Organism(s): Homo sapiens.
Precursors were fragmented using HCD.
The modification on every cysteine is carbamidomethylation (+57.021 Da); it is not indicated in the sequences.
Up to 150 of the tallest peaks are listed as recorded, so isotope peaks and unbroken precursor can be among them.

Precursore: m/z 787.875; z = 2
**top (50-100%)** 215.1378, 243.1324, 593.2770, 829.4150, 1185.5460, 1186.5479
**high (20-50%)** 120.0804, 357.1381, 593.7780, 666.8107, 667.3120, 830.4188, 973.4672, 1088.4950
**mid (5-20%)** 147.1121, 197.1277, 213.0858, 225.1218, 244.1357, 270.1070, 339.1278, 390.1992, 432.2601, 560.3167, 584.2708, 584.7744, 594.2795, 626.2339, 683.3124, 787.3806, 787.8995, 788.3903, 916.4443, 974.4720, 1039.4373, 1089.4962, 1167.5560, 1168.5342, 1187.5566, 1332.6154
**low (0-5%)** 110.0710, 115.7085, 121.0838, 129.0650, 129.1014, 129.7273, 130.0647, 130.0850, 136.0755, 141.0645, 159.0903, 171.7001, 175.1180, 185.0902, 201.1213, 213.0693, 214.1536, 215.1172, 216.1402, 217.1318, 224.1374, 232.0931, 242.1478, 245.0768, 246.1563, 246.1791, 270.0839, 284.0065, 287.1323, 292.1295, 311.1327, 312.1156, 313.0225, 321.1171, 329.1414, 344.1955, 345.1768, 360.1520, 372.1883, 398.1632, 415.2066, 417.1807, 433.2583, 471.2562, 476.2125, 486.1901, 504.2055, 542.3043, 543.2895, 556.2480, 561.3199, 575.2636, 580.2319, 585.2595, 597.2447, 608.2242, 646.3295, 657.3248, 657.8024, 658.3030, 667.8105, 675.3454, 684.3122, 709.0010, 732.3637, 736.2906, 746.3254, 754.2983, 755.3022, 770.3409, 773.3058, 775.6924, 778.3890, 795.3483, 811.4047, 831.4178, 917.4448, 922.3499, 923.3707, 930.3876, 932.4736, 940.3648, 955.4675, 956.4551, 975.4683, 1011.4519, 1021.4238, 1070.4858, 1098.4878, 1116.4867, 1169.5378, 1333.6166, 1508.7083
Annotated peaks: immonium F at 120.08 | immonium F 13C at 121.08 | y1-18 at 129.10 | y1-17 at 130.09 | y1 at 147.11 | immonium W at 159.09 | SP internal at 185.09 | PD internal at 213.09 | a2 at 215.14 | a2 13C at 216.14 | b2-18 at 225.12 | b2 at 243.13 | b2 13C at 244.14 | y2 at 246.18 | PDG internal at 270.11 | PDGS internal at 357.14 | FPD internal at 360.15 | b3-18 at 372.19 | b3 at 390.20 | PGDQ internal at 398.16 | y7^2 at 415.21 | y3 at 432.26 | y4-18 at 542.30 | y4-17 at 543.29 | y4 at 560.32 | y4 13C at 561.32 | b5-18 at 584.27 | y11^2 at 593.28 | y11^2 13C at 593.78 | y11^2 13C2 at 594.28 | y5-18 at 657.32 | y12-18^2 at 657.80 | y12-18^2 13C at 658.30 | y12^2 at 666.81 | y12^2 13C at 667.31 | y12^2 13C2 at 667.81 | y5 at 675.35 | PGDQWV internal at 683.31 | PGDQWV internal 13C at 684.31 | y6 at 732.36 | b7 at 746.33 | y7-18 at 811.40 | y7 at 829.42 | y7 13C at 830.42 | y7 13C2 at 831.42 | y8 at 916.44 | y8 13C at 917.44 | y9 at 973.47 | y9 13C at 974.47 | y9 13C2 at 975.47 | y10-18 at 1070.49 | y10 at 1088.50 | y10 13C at 1089.50 | y11 at 1185.55 | y11 13C at 1186.55 | y11 13C2 at 1187.56 | y12 at 1332.62 | y12 13C at 1333.62
Peptide candidates: {"Q[Deamidated]LFPDGSPGDQWVK": 0.99}
Modifications: deamidation on Q1
Calculated mass: 1573.7413 Da
Bond coverage: 12 of 13
From protein: m7GpppN-mRNA hydrolase (DCP2, Q8IU60)